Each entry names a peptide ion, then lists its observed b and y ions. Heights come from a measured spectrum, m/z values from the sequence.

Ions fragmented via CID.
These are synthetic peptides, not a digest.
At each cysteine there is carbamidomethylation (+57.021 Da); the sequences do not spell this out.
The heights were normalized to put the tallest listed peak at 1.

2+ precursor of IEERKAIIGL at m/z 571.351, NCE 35
450.287 Th / 1.00 "y8 2+"
840.494 Th / 0.80 "b7"
477.293 Th / 0.67 "b8 2+"
514.809 Th / 0.52 "y9 2+"
420.751 Th / 0.23 "b7 2+"
505.803 Th / 0.20 "b9 2+"
727.410 Th / 0.19 "b6"
243.134 Th / 0.14 "b2"
302.207 Th / 0.12 "y3"
385.766 Th / 0.10 "y7 2+"
953.578 Th / 0.10 "b8"
656.373 Th / 0.09 "b5"
770.525 Th / 0.09 "y7"
899.567 Th / 0.07 "y8"
189.123 Th / 0.05 "y2"
372.177 Th / 0.04 "b3"
528.278 Th / 0.04 "b4"
614.424 Th / 0.03 "y6"
1010.599 Th / 0.03 "b9"
1028.610 Th / 0.03 "y9"
364.208 Th / 0.02 "b6 2+"
415.292 Th / 0.02 "y4"
486.329 Th / 0.02 "y5"

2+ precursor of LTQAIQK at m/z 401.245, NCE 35
587.351 Th / 1.00 "y5"
215.139 Th / 0.31 "b2"
459.293 Th / 0.20 "y4"
688.399 Th / 0.19 "y6"
655.377 Th / 0.09 "b6"
388.255 Th / 0.07 "y3"
344.703 Th / 0.06 "y6 2+"
294.179 Th / 0.05 "y5 2+"
527.319 Th / 0.05 "b5"
147.113 Th / 0.04 "y1"
275.171 Th / 0.04 "y2"
414.235 Th / 0.04 "b4"
343.198 Th / 0.02 "b3"

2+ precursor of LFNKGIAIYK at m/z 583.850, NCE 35
664.403 Th / 1.00 "y6"
527.308 Th / 0.81 "y9 2+"
453.774 Th / 0.74 "y8 2+"
503.298 Th / 0.67 "b4"
906.541 Th / 0.59 "y8"
494.297 Th / 0.32 "y4"
310.176 Th / 0.28 "y2"
857.524 Th / 0.28 "b8"
673.403 Th / 0.18 "b6"
1020.588 Th / 0.18 "b9"
560.319 Th / 0.16 "b5"
261.160 Th / 0.13 "b2"
423.260 Th / 0.13 "y3"
744.440 Th / 0.12 "b7"
510.797 Th / 0.06 "b9 2+"
607.381 Th / 0.05 "y5"
396.753 Th / 0.04 "y7 2+"
792.498 Th / 0.04 "y7"
429.266 Th / 0.03 "b8 2+"
1053.609 Th / 0.03 "y9"
337.205 Th / 0.02 "b6 2+"
304.194 Th / 0.01 "y5 2+"
332.705 Th / 0.01 "y6 2+"
375.203 Th / 0.01 "b3"

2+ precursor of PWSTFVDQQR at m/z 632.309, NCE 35
980.480 Th / 1.00 "y8"
645.331 Th / 0.45 "y5"
284.139 Th / 0.42 "b2"
546.263 Th / 0.41 "y4"
431.236 Th / 0.38 "y3"
792.400 Th / 0.34 "y6"
583.783 Th / 0.28 "y9 2+"
893.448 Th / 0.28 "y7"
833.383 Th / 0.19 "b7"
371.171 Th / 0.15 "b3"
619.287 Th / 0.12 "b5"
718.356 Th / 0.12 "b6"
472.219 Th / 0.08 "b4"
1166.559 Th / 0.06 "y9"
303.178 Th / 0.05 "y2"
1089.500 Th / 0.03 "b9"
447.227 Th / 0.02 "y7 2+"
961.441 Th / 0.02 "b8"

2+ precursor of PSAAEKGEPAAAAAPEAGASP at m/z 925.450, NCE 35
867.918 Th / 1.00 "b20 2+"
1222.606 Th / 0.74 "b14"
1080.532 Th / 0.40 "y13"
628.294 Th / 0.37 "y7"
770.368 Th / 0.36 "y9"
1151.569 Th / 0.36 "b13"
824.402 Th / 0.35 "b19 2+"
699.331 Th / 0.17 "y8"
1009.495 Th / 0.16 "b11"
584.304 Th / 0.08 "b6"
788.884 Th / 0.08 "b18 2+"
841.405 Th / 0.08 "y10"
760.373 Th / 0.07 "b17 2+"
833.408 Th / 0.06 "y19 2+"
938.458 Th / 0.05 "b10"
1448.702 Th / 0.05 "b16"
456.209 Th / 0.03 "b5"
724.854 Th / 0.03 "b16 2+"
1266.596 Th / 0.03 "y15"
867.421 Th / 0.02 "b9"
876.924 Th / 0.02 "y20 2+"
1394.691 Th / 0.02 "y16"
1519.739 Th / 0.02 "b17"
402.198 Th / 0.01 "y5"
611.807 Th / 0.01 "b14 2+"
641.325 Th / 0.01 "b7"
912.442 Th / 0.01 "y11"
1319.659 Th / 0.01 "b15"

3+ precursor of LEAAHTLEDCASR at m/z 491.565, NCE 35
615.780 Th / 1.00 "y11 2+"
680.302 Th / 0.31 "y12 2+"
243.134 Th / 0.23 "b2"
608.246 Th / 0.11 "y5"
737.288 Th / 0.10 "y6"
333.188 Th / 0.07 "y3"
544.743 Th / 0.07 "y9 2+"
433.224 Th / 0.06 "b8 2+"
580.262 Th / 0.04 "y10 2+"
262.151 Th / 0.03 "y2"
304.626 Th / 0.03 "y5 2+"
476.214 Th / 0.03 "y8 2+"
623.315 Th / 0.03 "b6"
736.399 Th / 0.03 "b7"
314.171 Th / 0.02 "b3"
369.148 Th / 0.02 "y6 2+"
522.267 Th / 0.02 "b5"
570.753 Th / 0.02 "b10 2+"
850.372 Th / 0.02 "y7"
865.441 Th / 0.02 "b8"
951.420 Th / 0.02 "y8"
247.113 Th / 0.01 "y4 2+"
312.161 Th / 0.01 "b6 2+"

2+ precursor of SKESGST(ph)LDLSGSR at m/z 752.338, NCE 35
519.289 Th / 1.00 "y5"
634.315 Th / 0.57 "y6"
406.204 Th / 0.27 "y4"
985.387 Th / 0.24 "b9"
1072.467 Th / 0.19 "y10"
1159.499 Th / 0.15 "y11"
747.400 Th / 0.14 "y7"
319.172 Th / 0.13 "y3"
345.177 Th / 0.12 "b3"
489.230 Th / 0.12 "b5"
870.360 Th / 0.12 "b8"
432.209 Th / 0.11 "b4"
1098.471 Th / 0.10 "b10"
928.414 Th / 0.09 "y8"
576.262 Th / 0.07 "b6"
665.282 Th / 0.07 "b13 2+"
708.822 Th / 0.07 "y13 2+"
1288.542 Th / 0.07 "y12"
216.134 Th / 0.06 "b2"
1015.446 Th / 0.06 "y9"
493.197 Th / 0.04 "b9 2+"
536.737 Th / 0.04 "y10 2+"
580.253 Th / 0.04 "y11 2+"
464.710 Th / 0.03 "y8 2+"
508.226 Th / 0.03 "y9 2+"
593.255 Th / 0.03 "b11 2+"
757.276 Th / 0.03 "b7"
262.151 Th / 0.02 "y2"
621.766 Th / 0.02 "b12 2+"
1185.504 Th / 0.02 "b11"
1242.525 Th / 0.02 "b12"
1329.557 Th / 0.02 "b13"

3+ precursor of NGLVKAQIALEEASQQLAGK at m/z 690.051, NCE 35
933.010 Th / 1.00 "b18 2+"
897.491 Th / 0.47 "b17 2+"
731.405 Th / 0.46 "y7"
669.375 Th / 0.34 "b13 2+"
633.856 Th / 0.31 "b12 2+"
961.521 Th / 0.30 "b19 2+"
776.920 Th / 0.28 "b15 2+"
275.171 Th / 0.25 "y3"
388.255 Th / 0.23 "y4"
516.314 Th / 0.22 "y5"
802.442 Th / 0.21 "y8"
840.949 Th / 0.21 "b16 2+"
204.134 Th / 0.19 "y2"
622.828 Th / 0.19 "y12 2+"
644.373 Th / 0.18 "y6"
824.499 Th / 0.18 "b8"
895.536 Th / 0.16 "b9"
512.319 Th / 0.15 "b5"
712.891 Th / 0.15 "b14 2+"
679.370 Th / 0.14 "y13 2+"
583.356 Th / 0.12 "b6"
931.484 Th / 0.12 "y9"
569.335 Th / 0.11 "b11 2+"
1008.620 Th / 0.11 "b10"
711.415 Th / 0.10 "b7"
743.399 Th / 0.08 "y14 2+"
587.309 Th / 0.07 "y11 2+"
949.041 Th / 0.07 "y18 2+"
1060.527 Th / 0.07 "y10"
504.814 Th / 0.06 "b10 2+"
778.918 Th / 0.06 "y15 2+"
977.552 Th / 0.06 "y19 2+"
842.965 Th / 0.05 "y16 2+"
1137.663 Th / 0.05 "b11"
412.753 Th / 0.03 "b8 2+"
448.272 Th / 0.03 "b9 2+"
466.246 Th / 0.03 "y9 2+"
530.767 Th / 0.03 "y10 2+"
892.499 Th / 0.03 "y17 2+"
258.661 Th / 0.02 "y5 2+"
366.206 Th / 0.02 "y7 2+"
384.224 Th / 0.02 "b4"
401.725 Th / 0.02 "y8 2+"
1266.705 Th / 0.02 "b12"
1337.742 Th / 0.02 "b13"
256.663 Th / 0.01 "b5 2+"
356.211 Th / 0.01 "b7 2+"
1173.611 Th / 0.01 "y11"
1552.833 Th / 0.01 "b15"

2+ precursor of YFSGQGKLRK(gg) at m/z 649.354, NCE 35
640.273 Th / 1.00 "b6"
494.288 Th / 0.15 "y8 2+"
715.457 Th / 0.08 "y5"
530.341 Th / 0.07 "y3"
567.823 Th / 0.07 "y9 2+"
583.251 Th / 0.06 "b5"
987.569 Th / 0.06 "y8"
900.537 Th / 0.05 "y7"
1037.553 Th / 0.05 "b9"
417.257 Th / 0.04 "y2"
450.772 Th / 0.03 "y7 2+"
261.156 Th / 0.02 "y1"
311.139 Th / 0.02 "b2"
519.280 Th / 0.02 "b9 2+"
768.367 Th / 0.02 "b7"
843.516 Th / 0.02 "y6"
881.452 Th / 0.02 "b8"
358.232 Th / 0.01 "y5 2+"
658.436 Th / 0.01 "y4"

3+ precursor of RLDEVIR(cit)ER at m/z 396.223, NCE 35
613.330 Th / 1.00 "b5"
461.247 Th / 0.78 "y3"
514.262 Th / 0.57 "b4"
287.669 Th / 0.55 "y4 2+"
574.331 Th / 0.52 "y4"
363.711 Th / 0.50 "b6 2+"
307.169 Th / 0.39 "b5 2+"
304.162 Th / 0.28 "y2"
726.414 Th / 0.16 "b6"
231.127 Th / 0.08 "y3 2+"
337.203 Th / 0.06 "y5 2+"
442.253 Th / 0.05 "b7 2+"
506.775 Th / 0.05 "b8 2+"
175.119 Th / 0.03 "y1"
385.219 Th / 0.03 "b3"
257.635 Th / 0.01 "b4 2+"

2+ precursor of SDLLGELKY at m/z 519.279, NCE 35
856.477 Th / 1.00 "b8"
609.324 Th / 0.91 "y5"
429.234 Th / 0.71 "b4"
728.383 Th / 0.54 "b7"
182.081 Th / 0.50 "y1"
316.150 Th / 0.42 "b3"
722.408 Th / 0.33 "y6"
615.298 Th / 0.18 "b6"
835.492 Th / 0.16 "y7"
310.176 Th / 0.14 "y2"
428.742 Th / 0.13 "b8 2+"
423.260 Th / 0.12 "y3"
418.250 Th / 0.07 "y7 2+"
552.303 Th / 0.07 "y4"
203.066 Th / 0.06 "b2"
486.256 Th / 0.05 "b5"

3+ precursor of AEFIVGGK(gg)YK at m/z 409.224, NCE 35
513.293 Th / 1.00 "y8 2+"
201.087 Th / 0.27 "b2"
666.357 Th / 0.18 "y5"
383.216 Th / 0.14 "y6 2+"
333.682 Th / 0.13 "y5 2+"
765.425 Th / 0.13 "y6"
461.239 Th / 0.12 "b4"
439.758 Th / 0.11 "y7 2+"
348.155 Th / 0.06 "b3"
305.171 Th / 0.05 "y4 2+"
310.176 Th / 0.05 "y2"
577.814 Th / 0.05 "y9 2+"
560.308 Th / 0.03 "b5"
609.336 Th / 0.03 "y4"
552.314 Th / 0.02 "y3"
147.113 Th / 0.01 "y1"
276.661 Th / 0.01 "y3 2+"
617.329 Th / 0.01 "b6"

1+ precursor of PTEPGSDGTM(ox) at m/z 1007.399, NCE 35
680.256 Th / 1.00 "y7"
684.284 Th / 0.23 "b7"
842.353 Th / 0.12 "b9"
809.298 Th / 0.09 "y8"
569.257 Th / 0.03 "b6"
324.122 Th / 0.02 "y3"
583.203 Th / 0.02 "y6"
741.305 Th / 0.02 "b8"
482.225 Th / 0.01 "b5"
526.181 Th / 0.01 "y5"
910.346 Th / 0.01 "y9"